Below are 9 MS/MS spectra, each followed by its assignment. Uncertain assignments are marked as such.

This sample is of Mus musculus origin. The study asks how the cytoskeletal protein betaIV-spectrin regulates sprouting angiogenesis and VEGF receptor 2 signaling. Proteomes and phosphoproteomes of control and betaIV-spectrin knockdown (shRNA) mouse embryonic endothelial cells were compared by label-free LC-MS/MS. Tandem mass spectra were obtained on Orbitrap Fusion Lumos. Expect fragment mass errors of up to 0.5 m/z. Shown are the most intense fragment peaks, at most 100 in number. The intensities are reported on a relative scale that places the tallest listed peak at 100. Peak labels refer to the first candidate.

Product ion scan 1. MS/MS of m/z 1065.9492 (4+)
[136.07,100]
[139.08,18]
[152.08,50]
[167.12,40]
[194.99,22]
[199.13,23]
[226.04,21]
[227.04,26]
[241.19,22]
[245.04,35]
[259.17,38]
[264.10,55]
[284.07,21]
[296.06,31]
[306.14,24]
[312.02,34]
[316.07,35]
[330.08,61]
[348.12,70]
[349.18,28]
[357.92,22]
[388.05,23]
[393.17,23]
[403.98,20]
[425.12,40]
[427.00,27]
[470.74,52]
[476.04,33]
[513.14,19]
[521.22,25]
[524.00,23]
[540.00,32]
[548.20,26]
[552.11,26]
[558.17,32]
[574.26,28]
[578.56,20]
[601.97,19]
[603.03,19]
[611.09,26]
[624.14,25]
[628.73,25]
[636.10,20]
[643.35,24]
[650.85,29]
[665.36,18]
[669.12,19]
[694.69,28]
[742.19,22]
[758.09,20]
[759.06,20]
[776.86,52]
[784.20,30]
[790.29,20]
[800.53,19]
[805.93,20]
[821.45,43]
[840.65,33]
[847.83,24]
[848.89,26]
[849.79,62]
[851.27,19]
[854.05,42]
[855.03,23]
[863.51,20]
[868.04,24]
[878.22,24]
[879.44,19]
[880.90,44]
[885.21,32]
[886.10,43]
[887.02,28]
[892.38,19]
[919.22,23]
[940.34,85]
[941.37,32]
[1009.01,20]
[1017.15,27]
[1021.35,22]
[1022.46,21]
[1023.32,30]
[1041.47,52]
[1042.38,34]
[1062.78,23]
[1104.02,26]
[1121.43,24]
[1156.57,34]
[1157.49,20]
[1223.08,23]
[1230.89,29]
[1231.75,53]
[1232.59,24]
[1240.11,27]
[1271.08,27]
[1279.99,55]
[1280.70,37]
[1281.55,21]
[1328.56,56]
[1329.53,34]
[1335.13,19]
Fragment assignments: none made
Best hit: not identified

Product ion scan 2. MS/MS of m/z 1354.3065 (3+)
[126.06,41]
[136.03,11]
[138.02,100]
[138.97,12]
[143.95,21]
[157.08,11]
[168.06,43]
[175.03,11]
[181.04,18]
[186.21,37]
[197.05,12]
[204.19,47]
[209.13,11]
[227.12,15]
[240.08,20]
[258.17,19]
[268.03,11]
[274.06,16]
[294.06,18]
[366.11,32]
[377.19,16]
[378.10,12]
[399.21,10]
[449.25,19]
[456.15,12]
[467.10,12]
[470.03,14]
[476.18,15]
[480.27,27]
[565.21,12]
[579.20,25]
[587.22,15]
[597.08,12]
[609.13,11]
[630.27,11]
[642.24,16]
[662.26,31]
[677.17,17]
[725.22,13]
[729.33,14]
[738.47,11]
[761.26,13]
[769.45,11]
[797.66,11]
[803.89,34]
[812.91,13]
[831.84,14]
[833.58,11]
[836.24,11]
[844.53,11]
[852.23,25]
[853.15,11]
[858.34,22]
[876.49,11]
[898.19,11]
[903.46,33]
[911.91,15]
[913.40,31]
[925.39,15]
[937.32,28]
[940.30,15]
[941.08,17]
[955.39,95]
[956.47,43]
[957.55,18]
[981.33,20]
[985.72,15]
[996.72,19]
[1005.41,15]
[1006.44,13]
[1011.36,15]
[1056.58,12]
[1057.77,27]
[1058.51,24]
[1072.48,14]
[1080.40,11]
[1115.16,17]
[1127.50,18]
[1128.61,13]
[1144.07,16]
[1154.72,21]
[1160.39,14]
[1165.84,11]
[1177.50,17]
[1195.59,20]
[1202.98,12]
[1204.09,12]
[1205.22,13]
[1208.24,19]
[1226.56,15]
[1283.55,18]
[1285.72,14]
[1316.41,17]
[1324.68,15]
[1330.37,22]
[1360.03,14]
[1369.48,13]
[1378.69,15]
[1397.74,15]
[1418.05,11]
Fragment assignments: none made
Best hit: no reliable match

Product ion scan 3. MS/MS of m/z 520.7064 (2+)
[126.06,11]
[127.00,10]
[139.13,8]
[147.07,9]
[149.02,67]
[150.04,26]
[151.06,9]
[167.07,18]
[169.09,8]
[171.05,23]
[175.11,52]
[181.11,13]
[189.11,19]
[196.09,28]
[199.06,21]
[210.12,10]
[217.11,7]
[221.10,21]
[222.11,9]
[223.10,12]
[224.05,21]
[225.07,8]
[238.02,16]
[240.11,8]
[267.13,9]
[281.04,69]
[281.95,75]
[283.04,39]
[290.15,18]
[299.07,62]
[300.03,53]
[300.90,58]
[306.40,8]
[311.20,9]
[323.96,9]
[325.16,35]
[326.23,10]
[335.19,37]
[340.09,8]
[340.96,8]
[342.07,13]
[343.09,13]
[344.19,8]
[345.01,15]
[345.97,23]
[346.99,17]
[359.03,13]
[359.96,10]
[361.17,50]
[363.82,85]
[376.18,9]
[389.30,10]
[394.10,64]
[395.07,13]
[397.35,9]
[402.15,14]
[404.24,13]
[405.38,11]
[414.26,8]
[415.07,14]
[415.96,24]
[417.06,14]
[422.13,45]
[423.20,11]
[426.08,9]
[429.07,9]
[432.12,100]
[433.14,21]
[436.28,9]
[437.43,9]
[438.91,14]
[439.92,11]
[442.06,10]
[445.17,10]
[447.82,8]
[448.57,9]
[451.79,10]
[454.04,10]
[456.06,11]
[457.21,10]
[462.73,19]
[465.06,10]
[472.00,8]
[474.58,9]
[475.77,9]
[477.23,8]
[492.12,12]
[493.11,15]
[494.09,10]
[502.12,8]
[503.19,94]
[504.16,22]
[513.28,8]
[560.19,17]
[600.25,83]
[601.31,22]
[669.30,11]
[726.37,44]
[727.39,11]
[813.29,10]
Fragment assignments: 175.11 y1 +R, 290.15 y2 +D, 361.17 y3 +A, 432.12 y4 +A, 503.19 y5 +A, 600.25 y6 +P, 300.90 y6²⁺, 217.11 b2 +ES, 669.30 y7-H3PO4, 335.19 y7-H3PO4²⁺, 726.37 y8-H3PO4, 363.82 y8-H3PO4²⁺, 813.29 y9-H3PO4, 199.06 b2-H2O, 189.11 a2, 343.09 b4-H3PO4 or y3-H2O, 433.14 y4 isotope, 504.16 y5 isotope, 601.31 y6 isotope, 727.39 y8-H3PO4 isotope
Best hit: ESGS[+79.9663]PAAADR, probability 98%
Mods: phosphorylation on S4 | Theoretical neutral mass: 1039.3972 Da

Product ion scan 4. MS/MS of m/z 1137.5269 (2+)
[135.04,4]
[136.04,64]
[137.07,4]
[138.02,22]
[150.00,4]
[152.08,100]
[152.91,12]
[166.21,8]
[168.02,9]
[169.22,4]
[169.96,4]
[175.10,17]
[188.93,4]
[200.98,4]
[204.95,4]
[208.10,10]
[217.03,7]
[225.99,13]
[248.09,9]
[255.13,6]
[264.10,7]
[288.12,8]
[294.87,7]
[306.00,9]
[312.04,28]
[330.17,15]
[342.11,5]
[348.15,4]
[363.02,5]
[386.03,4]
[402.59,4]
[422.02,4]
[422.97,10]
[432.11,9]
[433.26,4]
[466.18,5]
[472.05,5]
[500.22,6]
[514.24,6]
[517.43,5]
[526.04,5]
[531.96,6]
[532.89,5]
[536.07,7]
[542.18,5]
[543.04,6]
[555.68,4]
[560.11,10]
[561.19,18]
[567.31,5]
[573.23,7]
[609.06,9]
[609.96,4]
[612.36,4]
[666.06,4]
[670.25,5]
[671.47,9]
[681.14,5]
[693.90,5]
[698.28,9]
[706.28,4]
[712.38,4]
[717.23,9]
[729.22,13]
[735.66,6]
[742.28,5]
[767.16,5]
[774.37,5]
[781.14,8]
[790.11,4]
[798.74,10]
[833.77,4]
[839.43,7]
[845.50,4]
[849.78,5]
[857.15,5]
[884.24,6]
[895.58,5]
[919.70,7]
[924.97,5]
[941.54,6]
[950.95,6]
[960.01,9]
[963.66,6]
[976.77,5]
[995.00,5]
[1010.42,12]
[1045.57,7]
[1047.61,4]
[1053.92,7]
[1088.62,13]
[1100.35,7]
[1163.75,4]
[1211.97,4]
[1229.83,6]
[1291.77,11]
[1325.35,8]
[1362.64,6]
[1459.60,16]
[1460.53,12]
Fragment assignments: none made
Best hit: unassigned

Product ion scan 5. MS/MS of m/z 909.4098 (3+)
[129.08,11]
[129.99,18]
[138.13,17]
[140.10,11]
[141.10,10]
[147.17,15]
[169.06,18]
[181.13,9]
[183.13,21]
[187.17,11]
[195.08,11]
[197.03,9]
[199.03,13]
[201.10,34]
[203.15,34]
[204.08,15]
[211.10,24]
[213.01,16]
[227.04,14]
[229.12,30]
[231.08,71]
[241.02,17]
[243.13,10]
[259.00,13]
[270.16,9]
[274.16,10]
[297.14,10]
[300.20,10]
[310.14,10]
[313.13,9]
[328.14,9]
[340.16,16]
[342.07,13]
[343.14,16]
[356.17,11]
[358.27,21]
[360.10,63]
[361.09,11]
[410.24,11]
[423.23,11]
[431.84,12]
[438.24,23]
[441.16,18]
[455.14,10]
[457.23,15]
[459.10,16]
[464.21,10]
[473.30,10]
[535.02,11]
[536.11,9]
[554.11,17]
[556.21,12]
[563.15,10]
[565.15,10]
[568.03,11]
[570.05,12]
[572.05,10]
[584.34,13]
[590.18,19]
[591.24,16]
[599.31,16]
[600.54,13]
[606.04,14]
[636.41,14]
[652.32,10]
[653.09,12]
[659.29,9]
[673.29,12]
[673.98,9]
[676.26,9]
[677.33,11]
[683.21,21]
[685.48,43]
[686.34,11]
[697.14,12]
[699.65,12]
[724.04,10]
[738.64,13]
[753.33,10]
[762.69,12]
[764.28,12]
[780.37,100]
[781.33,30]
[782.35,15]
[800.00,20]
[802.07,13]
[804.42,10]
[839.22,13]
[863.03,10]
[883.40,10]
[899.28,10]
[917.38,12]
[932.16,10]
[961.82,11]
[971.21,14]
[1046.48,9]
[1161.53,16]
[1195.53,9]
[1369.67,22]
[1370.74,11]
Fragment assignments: none made
Best hit: none found

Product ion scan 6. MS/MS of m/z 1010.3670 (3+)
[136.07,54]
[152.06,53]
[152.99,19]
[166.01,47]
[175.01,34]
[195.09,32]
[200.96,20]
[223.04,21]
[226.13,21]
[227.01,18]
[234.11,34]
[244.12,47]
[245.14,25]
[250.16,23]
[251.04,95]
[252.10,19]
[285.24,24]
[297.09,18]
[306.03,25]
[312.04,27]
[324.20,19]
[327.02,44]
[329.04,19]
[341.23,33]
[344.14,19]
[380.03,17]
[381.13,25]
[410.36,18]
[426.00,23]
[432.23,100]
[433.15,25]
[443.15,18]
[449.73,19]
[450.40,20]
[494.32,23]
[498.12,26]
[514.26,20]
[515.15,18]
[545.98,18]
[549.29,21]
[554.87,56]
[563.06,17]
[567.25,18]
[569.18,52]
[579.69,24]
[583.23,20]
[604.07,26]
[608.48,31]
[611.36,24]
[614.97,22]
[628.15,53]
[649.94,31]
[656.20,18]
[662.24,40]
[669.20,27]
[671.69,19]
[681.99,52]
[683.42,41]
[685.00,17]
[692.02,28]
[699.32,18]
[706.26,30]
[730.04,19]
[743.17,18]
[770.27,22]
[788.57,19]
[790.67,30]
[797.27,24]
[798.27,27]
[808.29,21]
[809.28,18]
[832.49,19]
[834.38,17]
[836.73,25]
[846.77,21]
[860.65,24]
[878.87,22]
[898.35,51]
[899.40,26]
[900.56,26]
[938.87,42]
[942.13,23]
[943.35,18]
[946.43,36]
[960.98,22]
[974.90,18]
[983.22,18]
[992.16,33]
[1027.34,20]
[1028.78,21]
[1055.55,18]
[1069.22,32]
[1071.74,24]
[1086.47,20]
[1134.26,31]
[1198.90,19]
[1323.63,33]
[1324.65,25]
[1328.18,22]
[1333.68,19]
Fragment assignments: 175.01 y1 +R, 432.23 y4 +GSL, 569.18 y5 +H, 285.24 y5²⁺, 797.27 y7 +DL, 898.35 y8 +T, 449.73 y8²⁺, 1027.34 y9 +E, 514.26 y9²⁺, 251.04 b2 +LH, 808.29 b7, 611.36 b10²⁺ +MDS[+79.9663], 1328.18 b23²⁺, 798.27 y15-H3PO4²⁺, 662.24 b6-NH3, 790.67 b14-H3PO4²⁺, 942.13 b16-H2O²⁺, 223.04 a2, 433.15 y4 isotope, 899.40 y8 isotope
Best hit: LHNENAEMDS[+79.9663]DS[+79.9663]SSS[+79.9663]GTETDLHGSLR, probability 10%; alternatively LHNENAEMDS[+79.9663]DSS[+79.9663]SS[+79.9663]GTETDLHGSLR, probability 10%; alternatively LHNENAEMDS[+79.9663]DSS[+79.9663]S[+79.9663]SGTETDLHGSLR, probability 10%; alternatively LHNENAEMDS[+79.9663]DS[+79.9663]SS[+79.9663]SGTETDLHGSLR, probability 10%

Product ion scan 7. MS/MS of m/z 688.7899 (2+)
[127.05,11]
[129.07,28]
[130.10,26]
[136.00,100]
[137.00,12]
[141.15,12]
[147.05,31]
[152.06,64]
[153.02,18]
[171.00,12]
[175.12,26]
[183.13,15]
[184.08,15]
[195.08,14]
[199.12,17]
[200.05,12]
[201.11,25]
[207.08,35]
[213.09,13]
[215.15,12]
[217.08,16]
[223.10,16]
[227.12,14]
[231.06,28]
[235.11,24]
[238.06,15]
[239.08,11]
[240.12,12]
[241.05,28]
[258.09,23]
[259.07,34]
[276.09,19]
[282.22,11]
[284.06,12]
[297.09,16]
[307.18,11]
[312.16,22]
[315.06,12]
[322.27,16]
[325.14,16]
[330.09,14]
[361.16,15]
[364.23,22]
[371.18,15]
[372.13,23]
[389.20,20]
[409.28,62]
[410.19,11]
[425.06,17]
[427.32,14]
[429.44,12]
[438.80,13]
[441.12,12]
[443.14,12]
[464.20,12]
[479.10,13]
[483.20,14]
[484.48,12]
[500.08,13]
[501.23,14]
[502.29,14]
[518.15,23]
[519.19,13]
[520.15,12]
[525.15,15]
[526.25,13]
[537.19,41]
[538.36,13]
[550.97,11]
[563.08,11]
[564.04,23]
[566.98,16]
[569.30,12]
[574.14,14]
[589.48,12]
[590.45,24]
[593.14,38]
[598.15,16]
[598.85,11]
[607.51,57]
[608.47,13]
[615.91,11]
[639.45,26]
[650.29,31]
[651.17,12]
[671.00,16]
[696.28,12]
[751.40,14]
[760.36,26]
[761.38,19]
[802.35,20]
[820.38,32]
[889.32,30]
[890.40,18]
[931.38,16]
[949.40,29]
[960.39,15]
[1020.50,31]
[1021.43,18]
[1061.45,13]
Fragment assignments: 175.12 y1 +R, 322.27 y2 +F, 409.28 y3 +S, 537.19 y4 +Q, 650.29 y5 +L, 751.40 y6 +T, 259.07 b2 +EE, 330.09 b3 +A, 820.38 y7-H3PO4, 949.40 y8-H3PO4, 1020.50 y9-H3PO4, 241.05 b2-H2O, 312.16 b3-H2O, 441.12 b4-H2O, 231.06 a2, 410.19 y3 isotope, 538.36 y4 isotope, 651.17 y5 isotope, 1021.43 y9-H3PO4 isotope
Best hit: EEAES[+79.9663]TLQSFR, probability 95%
Mods: phosphorylation on S5 | Theoretical neutral mass: 1375.5657 Da

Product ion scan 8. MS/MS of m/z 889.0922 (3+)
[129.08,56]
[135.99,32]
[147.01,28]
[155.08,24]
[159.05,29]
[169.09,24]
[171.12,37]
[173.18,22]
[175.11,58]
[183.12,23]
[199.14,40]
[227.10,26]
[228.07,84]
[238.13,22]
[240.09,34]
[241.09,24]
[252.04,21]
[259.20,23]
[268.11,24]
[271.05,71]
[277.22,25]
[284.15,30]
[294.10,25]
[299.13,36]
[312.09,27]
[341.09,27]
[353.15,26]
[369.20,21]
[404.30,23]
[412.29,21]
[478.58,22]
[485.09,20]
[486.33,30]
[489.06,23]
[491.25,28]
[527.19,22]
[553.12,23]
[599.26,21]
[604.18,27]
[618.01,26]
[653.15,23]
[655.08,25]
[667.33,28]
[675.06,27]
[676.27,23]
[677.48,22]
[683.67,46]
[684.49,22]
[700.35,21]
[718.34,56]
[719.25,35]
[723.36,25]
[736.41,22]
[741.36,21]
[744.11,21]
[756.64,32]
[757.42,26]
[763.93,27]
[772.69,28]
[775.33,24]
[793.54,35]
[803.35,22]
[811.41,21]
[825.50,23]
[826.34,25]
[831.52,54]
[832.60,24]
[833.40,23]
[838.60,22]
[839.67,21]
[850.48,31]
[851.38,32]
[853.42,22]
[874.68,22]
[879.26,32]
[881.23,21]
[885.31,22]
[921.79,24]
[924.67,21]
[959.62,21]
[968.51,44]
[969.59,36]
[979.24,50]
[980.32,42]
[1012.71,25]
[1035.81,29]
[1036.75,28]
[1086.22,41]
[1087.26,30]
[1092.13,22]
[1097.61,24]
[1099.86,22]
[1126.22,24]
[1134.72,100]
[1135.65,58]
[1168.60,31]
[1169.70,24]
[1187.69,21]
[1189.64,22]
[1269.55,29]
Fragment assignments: none made
Best hit: unidentified

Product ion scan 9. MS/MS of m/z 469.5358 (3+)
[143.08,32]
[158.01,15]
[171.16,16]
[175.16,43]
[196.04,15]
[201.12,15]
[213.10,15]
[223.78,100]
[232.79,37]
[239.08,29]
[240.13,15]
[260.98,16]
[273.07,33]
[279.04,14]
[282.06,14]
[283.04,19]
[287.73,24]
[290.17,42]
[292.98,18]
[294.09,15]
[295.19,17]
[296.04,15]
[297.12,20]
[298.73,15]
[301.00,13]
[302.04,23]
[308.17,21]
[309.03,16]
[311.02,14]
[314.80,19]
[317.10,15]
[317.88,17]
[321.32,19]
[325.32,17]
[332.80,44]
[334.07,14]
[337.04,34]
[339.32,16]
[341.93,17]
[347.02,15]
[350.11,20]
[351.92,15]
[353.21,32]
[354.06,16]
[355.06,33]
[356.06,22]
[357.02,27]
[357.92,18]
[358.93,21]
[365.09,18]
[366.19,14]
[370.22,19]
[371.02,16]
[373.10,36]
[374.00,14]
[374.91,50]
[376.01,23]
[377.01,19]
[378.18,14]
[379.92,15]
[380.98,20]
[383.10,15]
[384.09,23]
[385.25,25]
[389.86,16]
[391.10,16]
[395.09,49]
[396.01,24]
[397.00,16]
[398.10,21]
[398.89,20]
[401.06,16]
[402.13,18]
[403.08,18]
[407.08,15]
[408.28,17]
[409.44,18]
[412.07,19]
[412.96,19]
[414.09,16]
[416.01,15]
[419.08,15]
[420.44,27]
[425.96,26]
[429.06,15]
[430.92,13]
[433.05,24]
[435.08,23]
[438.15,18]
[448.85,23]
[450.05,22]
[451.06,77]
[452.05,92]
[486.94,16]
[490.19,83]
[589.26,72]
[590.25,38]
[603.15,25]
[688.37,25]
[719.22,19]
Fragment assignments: 175.16 y1 +R, 290.17 y2 +D, 490.19 y4 +AE, 589.26 y5 +V, 688.37 y6 +V, 239.08 b2 +HT, 719.22 b6, 308.17 b3-H2O, 395.09 b4-H3PO4
Best hit: HTSS[+79.9663]PEVVAEDR, probability 75%; alternatively HTS[+79.9663]SPEVVAEDR, probability 20%